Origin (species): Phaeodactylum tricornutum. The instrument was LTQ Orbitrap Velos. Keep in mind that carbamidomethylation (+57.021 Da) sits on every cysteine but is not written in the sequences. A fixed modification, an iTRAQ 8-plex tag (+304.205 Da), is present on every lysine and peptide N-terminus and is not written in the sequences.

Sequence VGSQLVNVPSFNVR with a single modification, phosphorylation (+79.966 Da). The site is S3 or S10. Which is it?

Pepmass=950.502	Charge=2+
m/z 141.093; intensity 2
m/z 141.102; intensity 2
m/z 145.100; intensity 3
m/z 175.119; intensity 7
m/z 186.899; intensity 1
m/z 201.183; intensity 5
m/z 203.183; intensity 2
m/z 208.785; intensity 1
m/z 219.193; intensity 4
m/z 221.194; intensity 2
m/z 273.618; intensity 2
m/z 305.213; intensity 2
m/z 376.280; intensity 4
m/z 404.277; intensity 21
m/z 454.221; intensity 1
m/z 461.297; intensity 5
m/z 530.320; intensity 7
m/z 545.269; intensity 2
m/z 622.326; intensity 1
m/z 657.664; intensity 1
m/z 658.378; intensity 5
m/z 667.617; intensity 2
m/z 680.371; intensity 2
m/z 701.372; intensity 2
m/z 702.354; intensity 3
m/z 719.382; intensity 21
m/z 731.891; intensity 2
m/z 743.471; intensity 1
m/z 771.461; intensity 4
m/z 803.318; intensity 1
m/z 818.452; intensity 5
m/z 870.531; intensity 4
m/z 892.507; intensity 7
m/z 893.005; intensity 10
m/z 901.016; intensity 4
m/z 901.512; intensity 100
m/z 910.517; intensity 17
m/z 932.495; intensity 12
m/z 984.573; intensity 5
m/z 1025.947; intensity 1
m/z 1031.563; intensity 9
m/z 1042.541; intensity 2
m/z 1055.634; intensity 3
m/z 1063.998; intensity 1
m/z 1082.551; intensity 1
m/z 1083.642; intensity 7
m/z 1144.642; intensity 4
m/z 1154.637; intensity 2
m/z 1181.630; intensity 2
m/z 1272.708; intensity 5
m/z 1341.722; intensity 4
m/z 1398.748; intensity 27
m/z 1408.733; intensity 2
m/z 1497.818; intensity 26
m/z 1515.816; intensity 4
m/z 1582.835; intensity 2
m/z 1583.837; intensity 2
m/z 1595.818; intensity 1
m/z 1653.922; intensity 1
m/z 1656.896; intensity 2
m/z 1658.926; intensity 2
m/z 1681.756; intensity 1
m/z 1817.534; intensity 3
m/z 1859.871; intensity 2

The evidence from y6 at 719.382, y8 at 932.495 and y9 at 1031.563 fits S3 and not S10. The modification sits at S3, so the peptide is VGS[Phospho]QLVNVPSFNVR.

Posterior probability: 99%
Peak identities:
  175.119 y1
  305.213 tag ion
  376.280 a1
  404.277 b1
  461.297 b2
  530.320 b3-H3PO4
  545.269 PSFNV internal
  622.326 y5
  658.378 b4-H3PO4
  701.372 y6-H2O
  702.354 y6-NH3
  719.382 y6
  771.461 b5-H3PO4
  818.452 y7
  870.531 b6-H3PO4
  901.512 precursor-H3PO4++
  932.495 y8
  984.573 b7-H3PO4
  1031.563 y9
  1082.551 b7
  1083.642 b8-H3PO4
  1144.642 y10
  1181.630 b8
  1272.708 y11
  1341.722 y12-H3PO4
  1398.748 y13-H3PO4